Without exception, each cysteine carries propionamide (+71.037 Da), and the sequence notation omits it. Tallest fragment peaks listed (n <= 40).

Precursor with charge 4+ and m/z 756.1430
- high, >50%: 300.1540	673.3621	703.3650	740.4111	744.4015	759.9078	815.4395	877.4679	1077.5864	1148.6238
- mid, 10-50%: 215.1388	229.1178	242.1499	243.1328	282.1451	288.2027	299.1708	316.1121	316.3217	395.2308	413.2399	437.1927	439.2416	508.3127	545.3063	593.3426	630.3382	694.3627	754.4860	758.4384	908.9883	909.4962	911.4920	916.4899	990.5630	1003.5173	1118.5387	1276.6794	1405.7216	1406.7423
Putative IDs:
1. EAVLIQAGEYMGQLLEQASLHFFVTAR 99%
Calculated mass: 3020.5430 Da
Intensity explained: 60%
Bond coverage: 13 of 26
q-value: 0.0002
Measured neutral mass: 3020.543 Da
Residues whose order the peaks leave open: E1-V3, I5-E9, Y10-M11, G12-L14, F23-R27
Annotated peaks:
- y7, 877.4679
- b3, 300.1540
- y9, 1077.5864
- y10, 1148.6238
- y6, 740.4111
- y12^2, 703.3650
- y13^2, 759.9078
- y16^2 13C, 909.4962
- y5, 593.3426
- b4, 413.2399
- y12, 1405.7216
- y11, 1276.6794
- b4-H2O, 395.2308
- y16^2, 908.9883
- internal LE-CO, 215.1388
- internal LE, 243.1328
- internal GQL, 299.1708
- b9, 911.4920
- y11-NH3^2, 630.3382
- y12-H2O^2, 694.3627
- internal IQ, 242.1499
- y7^2, 439.2416
- b5-H2O, 508.3127
- y8, 990.5630
- b3-H2O, 282.1451

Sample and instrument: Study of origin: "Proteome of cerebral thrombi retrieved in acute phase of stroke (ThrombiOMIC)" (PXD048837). The sample material stems from Homo sapiens. Thrombi homogenized in urea/thiourea/DDM/DTT lysis buffer, 100 µg protein short-run on urea PAGE, gel cut at 40 kDa, in-gel trypsin digestion; nanoLC (EASY-Spray C18, 120 min gradient) on Q Exactive Plus, label-free DDA. The sample: material: cerebral thrombus; clinical group: acute ischemic stroke with large vessel occlusion; treatment: mechanical thrombectomy; extract: gel portion 130-40 kDa, in-gel tryptic digest. Proteins were subjected to digestion with trypsin. Ion dissociation was performed by HCD.